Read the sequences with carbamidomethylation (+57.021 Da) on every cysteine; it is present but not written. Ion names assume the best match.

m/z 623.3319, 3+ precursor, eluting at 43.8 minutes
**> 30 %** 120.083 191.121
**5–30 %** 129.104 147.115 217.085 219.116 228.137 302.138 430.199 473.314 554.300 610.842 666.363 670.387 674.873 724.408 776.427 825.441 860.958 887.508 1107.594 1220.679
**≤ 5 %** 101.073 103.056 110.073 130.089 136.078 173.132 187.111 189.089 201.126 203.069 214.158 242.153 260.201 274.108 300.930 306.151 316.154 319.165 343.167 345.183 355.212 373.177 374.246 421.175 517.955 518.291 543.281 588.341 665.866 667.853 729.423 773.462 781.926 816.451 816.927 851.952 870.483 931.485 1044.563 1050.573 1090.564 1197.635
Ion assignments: 101.07 = Imm-Q, 120.08 = Imm-F, 129.10 = y1-H2O, 130.09 = y1-NH3, 136.08 = Imm-Y, 147.12 = y1, 191.12 = a2, 203.07 = internal SD, 214.16 = internal QL-CO, 219.12 = b2, 228.14 = internal VQ, 242.15 = internal QL, 260.20 = y2, 274.11 = internal ASD, 302.14 = internal SDV, 306.15 = b3, 343.17 = internal DVQ, 373.18 = internal ASDV, 374.25 = y3, 421.18 = b4, 430.20 = internal SDVQ, 473.31 = y4, 554.30 = y10(2+), 588.34 = y5, 610.84 = y11(2+), 665.87 = y12-H2O(2+), 666.36 = y12-NH3(2+), 674.87 = y12(2+), 724.41 = y13(2+), 773.46 = y7, 781.93 = y14(2+), 816.93 = y15-NH3(2+), 825.44 = y15(2+), 851.95 = y16-H2O(2+), 860.96 = y16(2+), 870.48 = y8-NH3, 887.51 = y8, 1050.57 = y9, 1090.56 = y10-NH3, 1107.59 = y10, 1220.68 = y11
Proposed sequence: FASDVQLGYNGKDVNLK, probability 99%
Calculated monoisotopic mass: 1866.9476 Da
Mass error: +14.1 ppm
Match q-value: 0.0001
Species: Brochothrix thermosphacta
Neutral mass: 1866.974 Da
Residues whose order the peaks leave open: G11-K12

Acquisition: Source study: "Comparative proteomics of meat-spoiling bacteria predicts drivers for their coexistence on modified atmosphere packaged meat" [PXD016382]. Experimental condition: material: bacterial cells; medium: meat simulation medium; time: exponential growth phase. Peptides were generated by digestion with trypsin. Spectra were acquired by HCD fragmentation; the instrument was Q Exactive HF-X.